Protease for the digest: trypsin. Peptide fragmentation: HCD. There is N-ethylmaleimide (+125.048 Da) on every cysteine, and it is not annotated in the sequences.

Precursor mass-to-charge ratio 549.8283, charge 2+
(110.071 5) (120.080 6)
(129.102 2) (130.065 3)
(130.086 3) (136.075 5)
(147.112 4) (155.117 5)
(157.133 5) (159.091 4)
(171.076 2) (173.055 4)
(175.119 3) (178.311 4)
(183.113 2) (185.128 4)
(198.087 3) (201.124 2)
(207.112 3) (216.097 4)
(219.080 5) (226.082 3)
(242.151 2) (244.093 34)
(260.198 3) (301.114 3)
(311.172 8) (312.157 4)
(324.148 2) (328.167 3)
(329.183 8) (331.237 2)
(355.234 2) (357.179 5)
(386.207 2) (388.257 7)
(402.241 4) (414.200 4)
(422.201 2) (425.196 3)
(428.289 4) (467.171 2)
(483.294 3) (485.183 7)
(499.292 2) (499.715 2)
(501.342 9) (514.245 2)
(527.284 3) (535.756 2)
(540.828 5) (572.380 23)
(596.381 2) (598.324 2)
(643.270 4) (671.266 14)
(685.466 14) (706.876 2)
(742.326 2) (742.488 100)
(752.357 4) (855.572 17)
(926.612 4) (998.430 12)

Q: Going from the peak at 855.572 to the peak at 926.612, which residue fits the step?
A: Observed 71.040, residue mass 71.037, matched to alanine (A).

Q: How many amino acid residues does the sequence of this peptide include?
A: 12 residues in total.

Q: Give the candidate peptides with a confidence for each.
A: GDALGLALGALK
Assignment confidence: confident, 99%

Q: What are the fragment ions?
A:
742.488,y8+
244.093,b3+
572.380,y6+
855.572,y9+
685.466,y7+
501.342,y5+
329.183,a4+
388.257,y4+
157.133,int. AL-CO
540.828,parent-H2O++
357.179,b4+
216.097,a3+
185.128,int. AL
173.055,b2+
428.289,y9++
147.112,y1+
414.200,b5+
926.612,y10+
260.198,y2+
527.284,b6+
226.082,b3-H2O+
130.086,y1-NH3+
331.237,y3+
242.151,int. ALG
129.102,y1-H2O+
355.234,int. ALGL
386.207,a5+
598.324,b7+
499.292,a6+